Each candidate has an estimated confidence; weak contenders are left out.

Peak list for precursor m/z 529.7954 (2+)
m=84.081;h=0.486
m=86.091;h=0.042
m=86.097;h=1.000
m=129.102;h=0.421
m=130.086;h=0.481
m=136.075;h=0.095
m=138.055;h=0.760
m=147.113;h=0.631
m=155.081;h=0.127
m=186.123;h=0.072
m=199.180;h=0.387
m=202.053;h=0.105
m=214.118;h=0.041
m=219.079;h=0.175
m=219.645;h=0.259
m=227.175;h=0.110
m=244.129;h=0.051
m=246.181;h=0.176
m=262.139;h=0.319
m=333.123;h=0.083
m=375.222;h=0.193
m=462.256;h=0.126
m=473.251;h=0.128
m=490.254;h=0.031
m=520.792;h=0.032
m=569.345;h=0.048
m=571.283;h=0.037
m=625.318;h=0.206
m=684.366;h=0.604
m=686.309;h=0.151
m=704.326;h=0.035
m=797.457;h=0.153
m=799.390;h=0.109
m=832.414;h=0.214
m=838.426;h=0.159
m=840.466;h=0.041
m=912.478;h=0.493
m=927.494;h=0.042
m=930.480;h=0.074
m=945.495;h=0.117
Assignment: ILARDDLDK (prob. 99%)
Modifications: none
Elemental formula: C45H79N13O16
Monoisotopic mass: 1057.5768 Da
Matched intensity: 67%
Bonds covered: 6 of 8
Protein: Succinate--CoA ligase [ADP-forming] subunit beta, mitochondrial (ScsbetaA, Q95U38)
Location: 413-421
Neutral mass: 1057.576 Da
Peaks accounted for: 147.11 y1, 262.14 y2, 375.22 y3, 490.25 y4, 832.41 y7, 945.50 y8, 473.25 y8^2+, 227.18 b2, 569.35 b5, 684.37 b6, 797.46 b7, 912.48 b8, 129.10 y1-18, 130.09 y1-17, 244.13 y2-18, 927.49 y8-18, 199.18 a2, 520.79 precursor-18^2+, 84.08 Imm-K-17, 86.10 Imm-L/I
Probably mixed in: AM[Oxidation]NVYSEVK (2+), giving 219.08 b2, 246.18 y2, 333.12 b3, 462.26 y4, 625.32 y5, 838.43 y7

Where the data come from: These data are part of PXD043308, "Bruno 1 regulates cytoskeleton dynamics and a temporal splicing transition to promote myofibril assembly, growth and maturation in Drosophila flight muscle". Sampled organism(s): Drosophila melanogaster. Experimental condition: material: flight muscle. Digestion was done with trypsin. The instrument in this experiment was Q Exactive HF; ions were fragmented by HCD.